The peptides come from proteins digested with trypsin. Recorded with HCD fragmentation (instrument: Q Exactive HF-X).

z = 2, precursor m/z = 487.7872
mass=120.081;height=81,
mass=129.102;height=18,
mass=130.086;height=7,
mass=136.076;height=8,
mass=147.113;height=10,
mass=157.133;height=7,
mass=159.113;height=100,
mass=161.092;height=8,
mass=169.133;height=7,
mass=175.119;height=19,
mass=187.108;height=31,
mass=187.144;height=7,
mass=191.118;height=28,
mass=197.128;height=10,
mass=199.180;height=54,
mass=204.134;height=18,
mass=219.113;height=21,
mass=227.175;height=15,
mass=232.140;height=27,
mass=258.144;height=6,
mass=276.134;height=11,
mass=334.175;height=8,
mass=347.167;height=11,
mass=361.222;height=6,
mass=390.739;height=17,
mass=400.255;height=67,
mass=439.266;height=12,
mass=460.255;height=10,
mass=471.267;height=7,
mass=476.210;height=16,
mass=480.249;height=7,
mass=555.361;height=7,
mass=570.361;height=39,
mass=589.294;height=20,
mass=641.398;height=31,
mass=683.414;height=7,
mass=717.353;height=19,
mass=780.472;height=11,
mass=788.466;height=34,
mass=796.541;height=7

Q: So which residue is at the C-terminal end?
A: Lysine, i.e. K.

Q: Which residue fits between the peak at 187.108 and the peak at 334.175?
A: Measured gap 147.067 versus residue mass 147.068: a match to phenylalanine (F).

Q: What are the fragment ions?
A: 147.113 is y1; 204.134 is y2; 400.255 is y4; 570.361 is y6; 641.398 is y7; 788.466 is y8; 187.108 is b2; 334.175 is b3; 129.102 is y1-H2O; 130.086 is y1-NH3; 159.113 is a2; 169.133 is internal PV-CO; 191.118 is internal FA-CO; 197.128 is internal PV; 219.113 is internal FA; 276.134 is internal FAG; 120.081 is immonium F

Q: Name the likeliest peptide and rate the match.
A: SVFAGLPVGK
Confidence: almost certain, 99%
Competing matches: none